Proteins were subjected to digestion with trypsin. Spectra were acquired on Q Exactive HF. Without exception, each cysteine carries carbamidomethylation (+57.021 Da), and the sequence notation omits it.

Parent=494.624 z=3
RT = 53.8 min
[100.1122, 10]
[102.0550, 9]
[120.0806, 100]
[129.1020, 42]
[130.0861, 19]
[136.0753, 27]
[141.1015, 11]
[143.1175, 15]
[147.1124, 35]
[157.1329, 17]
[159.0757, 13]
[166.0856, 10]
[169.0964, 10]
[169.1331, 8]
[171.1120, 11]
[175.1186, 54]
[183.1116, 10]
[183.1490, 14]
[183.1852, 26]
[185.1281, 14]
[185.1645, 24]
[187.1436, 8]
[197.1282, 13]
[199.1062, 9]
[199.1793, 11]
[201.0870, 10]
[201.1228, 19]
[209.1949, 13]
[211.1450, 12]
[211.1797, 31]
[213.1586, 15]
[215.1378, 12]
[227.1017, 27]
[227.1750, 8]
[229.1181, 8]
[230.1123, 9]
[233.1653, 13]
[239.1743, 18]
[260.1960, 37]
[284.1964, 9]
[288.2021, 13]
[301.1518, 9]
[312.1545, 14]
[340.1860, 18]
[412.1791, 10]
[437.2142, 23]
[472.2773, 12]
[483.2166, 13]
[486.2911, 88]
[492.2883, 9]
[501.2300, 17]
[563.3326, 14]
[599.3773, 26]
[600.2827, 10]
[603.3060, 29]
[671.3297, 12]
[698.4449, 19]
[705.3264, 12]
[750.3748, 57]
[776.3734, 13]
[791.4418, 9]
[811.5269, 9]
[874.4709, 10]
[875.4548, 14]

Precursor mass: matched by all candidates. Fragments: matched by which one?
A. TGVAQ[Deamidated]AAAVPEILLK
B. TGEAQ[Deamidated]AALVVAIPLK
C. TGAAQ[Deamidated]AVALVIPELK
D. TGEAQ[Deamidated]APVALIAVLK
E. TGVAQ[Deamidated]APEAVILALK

Answer: C (TGAAQ[Deamidated]AVALVIPELK). How many b and y ions match? 6 for A, 3 for B, 11 for C, 3 for D and 3 for E.

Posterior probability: 98%
Peak identities: 147.1124 -> y1; 260.1960 -> y2; 486.2911 -> y4; 599.3773 -> y5; 698.4449 -> y6; 811.5269 -> y7; 159.0757 -> b2; 230.1123 -> b3; 301.1518 -> b4; 501.2300 -> b6; 671.3297 -> b8; 129.1020 -> y1-H2O; 130.0861 -> y1-NH3; 412.1791 -> b5-H2O; 483.2166 -> b6-H2O; 284.1964 -> internal VAL; 340.1860 -> internal IPE; 102.0550 -> immonium E